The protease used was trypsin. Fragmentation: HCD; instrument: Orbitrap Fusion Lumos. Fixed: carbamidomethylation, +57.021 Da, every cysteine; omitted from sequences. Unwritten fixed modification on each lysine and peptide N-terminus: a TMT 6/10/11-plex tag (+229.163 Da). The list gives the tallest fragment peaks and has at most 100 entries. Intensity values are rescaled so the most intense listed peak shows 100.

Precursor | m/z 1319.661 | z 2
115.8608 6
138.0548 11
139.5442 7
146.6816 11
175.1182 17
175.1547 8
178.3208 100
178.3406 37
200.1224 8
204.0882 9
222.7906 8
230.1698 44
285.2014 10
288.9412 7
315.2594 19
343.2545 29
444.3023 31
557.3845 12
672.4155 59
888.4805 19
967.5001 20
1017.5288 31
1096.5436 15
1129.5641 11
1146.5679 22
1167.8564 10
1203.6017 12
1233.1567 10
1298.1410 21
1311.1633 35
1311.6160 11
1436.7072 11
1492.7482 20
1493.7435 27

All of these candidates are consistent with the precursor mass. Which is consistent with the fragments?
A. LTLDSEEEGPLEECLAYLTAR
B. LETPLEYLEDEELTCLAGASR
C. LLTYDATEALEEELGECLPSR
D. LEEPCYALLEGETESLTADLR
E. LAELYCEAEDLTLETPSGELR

A, which is LTLDSEEEGPLEECLAYLTAR. Looking at matched b and y ions, we get 12 for A, 2 for B, 3 for C, 2 for D and 2 for E.

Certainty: secure, 99%
Assignments: 175.1182 (y1), 230.1698 (intact tag), 315.2594 (a1), 343.2545 (b1), 444.3023 (b2), 557.3845 (b3), 672.4155 (b4), 888.4805 (b6), 967.5001 (y8), 1017.5288 (b7), 1096.5436 (y9), 1146.5679 (b8), 1203.6017 (b9), 1311.1633 (p-NH3++), 1492.7482 (y13), 1493.7435 (y13 iso1)